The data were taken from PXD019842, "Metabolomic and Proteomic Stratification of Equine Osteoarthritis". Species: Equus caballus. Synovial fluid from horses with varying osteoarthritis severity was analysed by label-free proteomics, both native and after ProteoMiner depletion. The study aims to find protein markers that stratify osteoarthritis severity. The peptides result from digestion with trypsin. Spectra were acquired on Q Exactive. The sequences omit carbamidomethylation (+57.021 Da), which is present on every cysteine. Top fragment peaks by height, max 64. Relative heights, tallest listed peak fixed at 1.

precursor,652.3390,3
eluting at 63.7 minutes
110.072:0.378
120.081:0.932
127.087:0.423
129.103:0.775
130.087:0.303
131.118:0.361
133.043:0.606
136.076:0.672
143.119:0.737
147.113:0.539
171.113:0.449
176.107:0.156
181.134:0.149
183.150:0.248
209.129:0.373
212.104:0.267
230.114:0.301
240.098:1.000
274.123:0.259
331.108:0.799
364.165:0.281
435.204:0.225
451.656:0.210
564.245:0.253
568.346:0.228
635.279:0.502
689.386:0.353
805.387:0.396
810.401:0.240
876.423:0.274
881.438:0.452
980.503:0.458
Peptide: LDLHTTEAVVAGIAEACGK (prob. 0.99)
Mods: only the fixed ones | Chemical formula: C83H139N23O29S | Theoretical neutral mass: 1953.9830 Da | Precursor mass error: +6.2 ppm | Stretches of unproven order: L1-E7, G12-I13, C17-G18
What each peak is: y1-H2O at 129.103; imm(C(cam)) at 133.043; y1 at 147.113; y6 at 635.279; b9 at 980.503; b8 at 881.438; y8 at 805.387; imm(H) at 110.072; y1-NH3 at 130.087; y3 at 364.165; y9 at 876.423; y5 at 564.245; b7 at 810.401; y4 at 435.204